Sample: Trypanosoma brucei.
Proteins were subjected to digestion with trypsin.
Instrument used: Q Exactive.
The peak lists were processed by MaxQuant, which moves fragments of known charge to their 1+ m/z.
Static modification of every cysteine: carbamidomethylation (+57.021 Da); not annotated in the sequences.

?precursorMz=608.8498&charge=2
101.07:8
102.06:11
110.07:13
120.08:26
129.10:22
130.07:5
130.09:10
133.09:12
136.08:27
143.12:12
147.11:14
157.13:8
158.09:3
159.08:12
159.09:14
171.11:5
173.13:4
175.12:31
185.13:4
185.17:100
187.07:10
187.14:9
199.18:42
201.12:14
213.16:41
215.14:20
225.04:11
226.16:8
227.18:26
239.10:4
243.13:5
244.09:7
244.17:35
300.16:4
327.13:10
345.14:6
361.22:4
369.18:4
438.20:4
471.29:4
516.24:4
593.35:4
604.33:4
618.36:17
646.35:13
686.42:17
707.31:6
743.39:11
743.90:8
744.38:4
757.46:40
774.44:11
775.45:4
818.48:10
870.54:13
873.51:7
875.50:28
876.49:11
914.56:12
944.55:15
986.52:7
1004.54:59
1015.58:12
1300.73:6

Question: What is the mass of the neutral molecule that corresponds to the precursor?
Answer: 1215.685 Da. Working: subtract the proton mass 1.00728 from the m/z, then multiply by 2.

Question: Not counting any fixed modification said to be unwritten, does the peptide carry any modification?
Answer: No modifications to list.

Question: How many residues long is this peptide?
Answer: The peptide has 11 residues.

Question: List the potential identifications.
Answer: VLEGSLFNLPK
P(correct): 99%

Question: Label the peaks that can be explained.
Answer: [(147.11, "y1"), (244.17, "y2"), (471.29, "y4"), (618.36, "y5"), (818.48, "y7"), (875.50, "y8"), (1004.54, "y9"), (213.16, "b2"), (129.10, "y1-H2O"), (130.09, "y1-NH3"), (226.16, "y2-H2O"), (185.17, "a2"), (300.16, "int(LEG)"), (102.06, "Imm-E"), (120.08, "Imm-F")]

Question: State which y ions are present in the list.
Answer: y1, y2, y4, y5, y7, y8 and y9.